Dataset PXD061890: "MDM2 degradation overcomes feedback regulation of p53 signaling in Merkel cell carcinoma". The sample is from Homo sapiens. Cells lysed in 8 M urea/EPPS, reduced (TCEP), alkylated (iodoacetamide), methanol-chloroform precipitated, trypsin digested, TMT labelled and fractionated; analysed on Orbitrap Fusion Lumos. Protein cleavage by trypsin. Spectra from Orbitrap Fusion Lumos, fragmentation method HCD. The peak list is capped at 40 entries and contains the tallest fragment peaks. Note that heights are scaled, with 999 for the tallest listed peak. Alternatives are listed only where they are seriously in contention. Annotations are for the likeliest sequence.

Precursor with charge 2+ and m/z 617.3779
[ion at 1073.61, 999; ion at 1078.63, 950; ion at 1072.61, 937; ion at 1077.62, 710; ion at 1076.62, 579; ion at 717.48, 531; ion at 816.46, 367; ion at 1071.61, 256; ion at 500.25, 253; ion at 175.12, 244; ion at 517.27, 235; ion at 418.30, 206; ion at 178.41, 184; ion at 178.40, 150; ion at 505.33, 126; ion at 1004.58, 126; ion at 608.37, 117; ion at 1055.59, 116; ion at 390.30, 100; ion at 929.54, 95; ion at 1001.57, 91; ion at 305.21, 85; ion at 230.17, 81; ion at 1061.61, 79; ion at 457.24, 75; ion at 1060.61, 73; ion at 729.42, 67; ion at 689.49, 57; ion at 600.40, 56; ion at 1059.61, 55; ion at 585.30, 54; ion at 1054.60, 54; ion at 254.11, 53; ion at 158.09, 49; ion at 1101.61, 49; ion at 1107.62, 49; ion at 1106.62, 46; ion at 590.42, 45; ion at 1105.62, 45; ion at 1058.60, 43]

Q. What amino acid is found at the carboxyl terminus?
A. R = arginine.

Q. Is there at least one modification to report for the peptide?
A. Yes. Reportable: a TMTpro tag on the N-terminus.

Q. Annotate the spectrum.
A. 175.12 y1 +R, 517.27 y5, 729.42 y7 +LV, 816.46 y8 +S, 418.30 b1 +[+304.2071]-L, 505.33 b2 +S, 717.48 b4 +LV, 158.09 y1-NH3, 500.25 y5-NH3, 600.40 b3-H2O, 390.30 a1, 590.42 a3, 689.49 a4, 608.37 precursor-H2O²⁺, 305.21 whole tag

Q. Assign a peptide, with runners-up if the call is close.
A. [+304.2071]-LSLVPSSAR [0.99]

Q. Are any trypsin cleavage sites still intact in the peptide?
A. Missed sites: 0.

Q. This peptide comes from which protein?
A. FAD synthase (FLAD1, Q8NFF5), residues 220 to 228.

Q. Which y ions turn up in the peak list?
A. y1, y5, y7 and y8.